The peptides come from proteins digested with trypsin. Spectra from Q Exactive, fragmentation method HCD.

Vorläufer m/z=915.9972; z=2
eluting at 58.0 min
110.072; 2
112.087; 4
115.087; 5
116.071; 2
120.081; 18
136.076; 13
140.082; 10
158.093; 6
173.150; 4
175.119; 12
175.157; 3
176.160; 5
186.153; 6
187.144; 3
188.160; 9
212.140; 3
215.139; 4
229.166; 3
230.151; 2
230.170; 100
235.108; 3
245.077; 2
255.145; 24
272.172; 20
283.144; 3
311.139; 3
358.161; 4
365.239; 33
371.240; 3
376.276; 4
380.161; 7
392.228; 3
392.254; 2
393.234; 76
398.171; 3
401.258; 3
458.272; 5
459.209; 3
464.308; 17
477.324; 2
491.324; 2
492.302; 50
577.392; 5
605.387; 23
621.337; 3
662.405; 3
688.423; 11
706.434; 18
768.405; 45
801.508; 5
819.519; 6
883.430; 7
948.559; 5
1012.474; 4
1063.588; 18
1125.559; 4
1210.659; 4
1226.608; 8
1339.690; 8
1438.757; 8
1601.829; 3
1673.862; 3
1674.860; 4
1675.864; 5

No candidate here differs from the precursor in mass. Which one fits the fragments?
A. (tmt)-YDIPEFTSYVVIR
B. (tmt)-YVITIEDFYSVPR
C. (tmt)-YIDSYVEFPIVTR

The answer is B.

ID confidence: 99%
What each peak is: cleaved tag (230.170), b1+ (393.234), b2+ (492.302), y6+ (768.405), a1+ (365.239), y2-NH3+ (255.145), b3+ (605.387), y2+ (272.172), b7+ (1063.588), b4+ (706.434), imm. F (120.081), a2+ (464.308), imm. Y (136.076), y1+ (175.119), b4-H2O+ (688.423), y10+ (1226.608), y11+ (1339.690), y12+ (1438.757), y7+ (883.430), internal FYS-H2O (380.161), y1-NH3+ (158.093), b5+ (819.519), b5-H2O+ (801.508), b6+ (948.559), y4+ (458.272), a3+ (577.392), y8+ (1012.474), imm. R-NH3 (112.087), internal IED (358.161), b8+ (1210.659), internal IT (215.139), y9+ (1125.559), y3+ (371.240), internal IT-CO (187.144), internal FY-CO (283.144), y5+ (621.337), internal TIED (459.209), internal FYS (398.171), internal FY (311.139), internal ED (245.077)